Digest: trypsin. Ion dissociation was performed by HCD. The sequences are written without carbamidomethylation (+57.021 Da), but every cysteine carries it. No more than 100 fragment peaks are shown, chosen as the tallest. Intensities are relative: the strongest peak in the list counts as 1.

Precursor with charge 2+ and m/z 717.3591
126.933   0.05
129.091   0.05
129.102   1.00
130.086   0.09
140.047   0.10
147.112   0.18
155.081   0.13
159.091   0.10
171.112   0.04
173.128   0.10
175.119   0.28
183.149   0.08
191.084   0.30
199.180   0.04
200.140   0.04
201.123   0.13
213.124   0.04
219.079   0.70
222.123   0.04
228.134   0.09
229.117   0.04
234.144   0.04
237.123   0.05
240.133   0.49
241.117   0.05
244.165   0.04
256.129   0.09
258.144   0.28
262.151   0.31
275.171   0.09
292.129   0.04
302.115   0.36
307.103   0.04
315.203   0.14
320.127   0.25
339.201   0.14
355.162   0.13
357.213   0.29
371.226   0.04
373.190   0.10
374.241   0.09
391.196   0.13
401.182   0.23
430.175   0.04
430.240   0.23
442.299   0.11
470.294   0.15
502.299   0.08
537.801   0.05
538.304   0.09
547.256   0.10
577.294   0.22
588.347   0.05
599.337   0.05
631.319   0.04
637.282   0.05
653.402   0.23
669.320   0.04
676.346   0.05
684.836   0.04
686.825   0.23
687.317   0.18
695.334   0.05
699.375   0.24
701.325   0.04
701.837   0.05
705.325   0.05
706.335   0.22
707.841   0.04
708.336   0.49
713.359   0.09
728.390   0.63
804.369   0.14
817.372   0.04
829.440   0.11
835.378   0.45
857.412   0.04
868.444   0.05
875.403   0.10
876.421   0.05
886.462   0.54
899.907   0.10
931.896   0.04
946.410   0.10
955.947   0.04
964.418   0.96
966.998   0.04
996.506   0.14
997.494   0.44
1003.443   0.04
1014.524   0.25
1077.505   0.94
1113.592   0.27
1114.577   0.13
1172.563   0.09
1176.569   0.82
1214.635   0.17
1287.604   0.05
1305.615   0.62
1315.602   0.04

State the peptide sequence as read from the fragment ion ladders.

Precursor neutral mass is 1432.704 Da (m/z 717.3591, charge state 2+).

Series: y; read from: C-terminus; start: water plus a proton (19.018):
y1 175.119: +156.101 = R
y2 262.151: +87.032 = S
y3 391.196: +129.045 = E
y? 577.294: +186.098 = a gap, perhaps W, or S + V
y? 706.335: +129.041 = E
y? 835.378: +129.043 = E
y? 964.418: +129.040 = E
y? 1077.505: +113.087 = L/I
y? 1176.569: +99.064 = V
y? 1305.615: +129.046 = E
Delta (MH+ - last y): 128.10 = K

b ladder, read from the N-terminal end, beginning with a proton (1.007):
b2 258.144: +257.137 = a gap, perhaps E + K, or R + T
b3 357.213: +99.069 = V
b4 470.294: +113.081 = L/I
b5 599.337: +129.043 = E
b6 728.390: +129.053 = E
b? 1172.563: +444.173 = a gap, left open
Subtract the last b ion from the whole peptide (MH+, less water): 243.14 = a gap, perhaps D + K, or R + S

Result: KEVLEEE(186.098 Da)ESR, incomplete where a mass is shown. Mass does not tell L from I, so L stands for either.

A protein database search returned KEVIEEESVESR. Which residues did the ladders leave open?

186.098 Da is SV, whose residues add up to 186.100.
The peptide's calculated mass is 1432.705 Da.

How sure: 0.99
Fragment ions: y8 964.418, y9 1077.505, y10 1176.569, b6 728.390, y11 1305.615, b2-H2O 240.133, y7 835.378, y2 262.151, b3 357.213, b2 258.144, y1 175.119, y5 577.294, y6 706.335, b4 470.294, b3-H2O 339.201, internal EV-CO 201.123, y3 391.196, a4 442.299, y8-H2O 946.410, b10 1172.563, y11-H2O 1287.604, b5 599.337, b2-NH3 241.117, y7-H2O 817.372, internal EV 229.117